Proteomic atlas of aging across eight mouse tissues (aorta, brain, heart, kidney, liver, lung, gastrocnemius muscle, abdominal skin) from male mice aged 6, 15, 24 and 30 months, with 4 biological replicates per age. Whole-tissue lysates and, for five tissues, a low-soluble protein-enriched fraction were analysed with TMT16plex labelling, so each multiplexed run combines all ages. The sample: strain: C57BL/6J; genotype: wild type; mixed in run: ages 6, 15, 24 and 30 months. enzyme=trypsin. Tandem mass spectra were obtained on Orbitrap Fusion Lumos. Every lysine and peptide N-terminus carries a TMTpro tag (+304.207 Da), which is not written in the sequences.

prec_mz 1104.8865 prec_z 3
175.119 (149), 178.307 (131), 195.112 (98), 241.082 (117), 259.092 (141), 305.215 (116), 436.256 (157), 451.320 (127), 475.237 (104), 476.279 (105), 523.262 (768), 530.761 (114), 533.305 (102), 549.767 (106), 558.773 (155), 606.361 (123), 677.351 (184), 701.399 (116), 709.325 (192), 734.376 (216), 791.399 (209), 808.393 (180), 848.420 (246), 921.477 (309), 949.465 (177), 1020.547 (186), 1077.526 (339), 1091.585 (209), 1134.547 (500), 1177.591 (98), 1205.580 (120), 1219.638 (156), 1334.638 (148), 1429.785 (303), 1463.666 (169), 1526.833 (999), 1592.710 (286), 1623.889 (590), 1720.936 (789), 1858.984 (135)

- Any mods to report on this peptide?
  Nope.

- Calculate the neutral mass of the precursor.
  Multiplying (m/z − 1.00728) by 3 gives a neutral mass of 3311.638 Da.

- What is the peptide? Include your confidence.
  GGGGSGGGGTQGAEEEPPPPLQAVLVADSFNR
Assignment confidence: 99%

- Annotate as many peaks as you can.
  - 175.12: y1+
- 195.11: internal PP
- 241.08: internal EE-H2O
- 259.09: internal EE
- 305.22: whole tag
- 436.26: internal PPLQ
- 476.28: b3+
- 523.26: y4+
- 533.31: b4+
- 606.36: internal PPLQAV
- 677.35: b6+
- 709.33: y6+
- 734.38: b7+
- 791.40: b8+
- 808.39: y7+
- 848.42: b9+
- 921.48: y8+
- 949.47: b10+
- 1020.55: y9+
- 1077.53: b11+
- 1091.59: y10+
- 1134.55: b12+
- 1177.59: a13+
- 1205.58: b13+
- 1219.64: y11+
- 1334.64: b14+
- 1429.79: y13+
- 1463.67: b15+
- 1526.83: y14+
- 1592.71: b16+
- 1623.89: y15+
- 1720.94: y16+

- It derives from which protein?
  Translation initiation factor eIF2B subunit epsilon (Eif2b5, Q8CHW4), residues 19 to 50.

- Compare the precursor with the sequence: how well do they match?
  The calculated m/z comes out at 1104.8854, for an error of +1.0 ppm.

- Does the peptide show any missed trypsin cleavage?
  Missed cleavages: none.

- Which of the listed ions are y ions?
  y1, y4, y6, y7, y8, y9, y10, y11, y13, y14, y15 and y16.